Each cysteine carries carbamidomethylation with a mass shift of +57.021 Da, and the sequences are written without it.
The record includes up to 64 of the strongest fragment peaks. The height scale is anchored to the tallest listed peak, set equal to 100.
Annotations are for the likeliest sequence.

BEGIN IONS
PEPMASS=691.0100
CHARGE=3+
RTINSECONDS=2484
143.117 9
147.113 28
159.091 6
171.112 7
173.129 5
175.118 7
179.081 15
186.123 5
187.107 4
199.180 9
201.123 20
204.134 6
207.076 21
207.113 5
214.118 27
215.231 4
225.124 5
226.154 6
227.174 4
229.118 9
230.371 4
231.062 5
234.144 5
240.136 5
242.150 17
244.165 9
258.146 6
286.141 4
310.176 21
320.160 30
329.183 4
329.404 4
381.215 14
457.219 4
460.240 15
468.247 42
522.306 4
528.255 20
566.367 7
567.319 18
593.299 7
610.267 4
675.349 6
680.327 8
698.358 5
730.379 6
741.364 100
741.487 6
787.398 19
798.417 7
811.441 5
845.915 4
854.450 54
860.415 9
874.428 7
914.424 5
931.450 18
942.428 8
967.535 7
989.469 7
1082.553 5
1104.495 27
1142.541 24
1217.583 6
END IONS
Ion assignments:
- 147.113: y1
- 186.123: a2
- 187.107: internal-VS
- 201.123: internal-DI-28
- 214.118: b2
- 229.118: internal-DI
- 231.062: internal-DD
- 240.136: internal-VSA-18
- 242.150: internal-IAG
- 258.146: internal-VSA
- 310.176: y2
- 320.160: internal-GYV
- 381.215: y3
- 457.219: internal-GRQD
- 468.247: y4
- 567.319: y5
- 730.379: y6
- 741.364: b7
- 787.398: y7
- 845.915: b16^2+
- 854.450: b8
- 874.428: y8
- 967.535: b9
- 989.469: y9
- 1082.553: b10
- 1104.495: y10
- 1217.583: y11
Best match: [Carbamyl]-GIAGRQDILDDSGYVSAYK
Chance of being right: 0.99
Modified residues: carbamylation on the N-terminus
Molecular formula: C89H139N25O32
Calculated monoisotopic mass: 2070.0018 Da
Bonds covered: 13 of 18
Protein match: Tubulin polymerization-promoting protein family member 3 (TPPP3, Q9BW30)
Location: 147-165
Precursor neutral mass: 2070.008 Da
Order not fixed by the main ion series: G1-I2, A3-D7

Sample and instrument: Species: Homo sapiens. Conditions of this sample: material: lung tissue; clinical group: adjacent non-tumor lung; method: label-free LC-MS/MS, Q Exactive, basic reversed-phase fractionation; fraction: bRPLC fraction 01. Proteins were proteolysed with trypsin. Tandem mass spectra were obtained by HCD.